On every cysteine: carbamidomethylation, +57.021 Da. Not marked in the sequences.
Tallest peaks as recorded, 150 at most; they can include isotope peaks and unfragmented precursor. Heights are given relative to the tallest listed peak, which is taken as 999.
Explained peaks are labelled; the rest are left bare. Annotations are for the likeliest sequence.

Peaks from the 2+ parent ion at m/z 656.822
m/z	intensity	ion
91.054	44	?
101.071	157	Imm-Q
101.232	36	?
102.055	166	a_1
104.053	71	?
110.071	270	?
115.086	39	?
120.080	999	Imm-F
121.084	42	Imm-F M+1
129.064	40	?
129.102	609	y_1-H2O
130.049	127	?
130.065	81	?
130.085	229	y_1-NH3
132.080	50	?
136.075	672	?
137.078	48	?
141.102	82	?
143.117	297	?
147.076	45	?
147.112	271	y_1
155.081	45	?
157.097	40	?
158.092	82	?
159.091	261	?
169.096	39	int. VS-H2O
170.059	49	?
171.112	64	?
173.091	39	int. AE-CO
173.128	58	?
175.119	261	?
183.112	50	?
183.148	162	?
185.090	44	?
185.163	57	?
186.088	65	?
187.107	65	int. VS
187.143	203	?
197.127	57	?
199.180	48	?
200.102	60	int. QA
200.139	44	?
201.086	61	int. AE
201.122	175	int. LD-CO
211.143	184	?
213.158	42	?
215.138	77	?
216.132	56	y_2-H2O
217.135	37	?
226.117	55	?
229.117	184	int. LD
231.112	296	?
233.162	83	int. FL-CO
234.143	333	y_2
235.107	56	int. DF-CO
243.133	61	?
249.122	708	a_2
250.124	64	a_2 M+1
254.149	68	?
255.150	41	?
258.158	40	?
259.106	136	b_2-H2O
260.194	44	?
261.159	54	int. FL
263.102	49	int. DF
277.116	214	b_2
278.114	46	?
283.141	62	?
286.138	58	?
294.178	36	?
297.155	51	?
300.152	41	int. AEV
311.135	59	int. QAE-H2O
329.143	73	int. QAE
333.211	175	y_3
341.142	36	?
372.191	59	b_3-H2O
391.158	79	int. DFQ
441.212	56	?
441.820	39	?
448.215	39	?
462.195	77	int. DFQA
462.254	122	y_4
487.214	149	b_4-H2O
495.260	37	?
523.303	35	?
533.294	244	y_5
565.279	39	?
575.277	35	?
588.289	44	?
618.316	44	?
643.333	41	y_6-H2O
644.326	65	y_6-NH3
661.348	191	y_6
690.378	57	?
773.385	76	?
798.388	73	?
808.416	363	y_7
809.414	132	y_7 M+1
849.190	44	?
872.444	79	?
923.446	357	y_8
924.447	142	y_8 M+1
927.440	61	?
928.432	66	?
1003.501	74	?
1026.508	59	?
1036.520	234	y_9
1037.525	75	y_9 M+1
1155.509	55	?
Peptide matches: {"EFLDFQAEVSK": "99%"}
Monoisotopic mass: 1311.6347 Da | Share of listed intensity explained: 57% | Protein: MICU1 (MEDL_21600, A0A8S3RKA6) | Taxon: Mytilus edulis | Neutral mass: 1311.629 Da

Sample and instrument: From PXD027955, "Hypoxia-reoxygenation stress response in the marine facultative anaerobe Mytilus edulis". organism=Mytilus edulis. The sample: material: digestive gland mitochondria; extract: phosphoprotein enrichment; treatment: hypoxia-reoxygenation (10 min anoxia, 15 min reoxygenation). Peptides were produced with trypsin as the protease. Spectra from Q Exactive.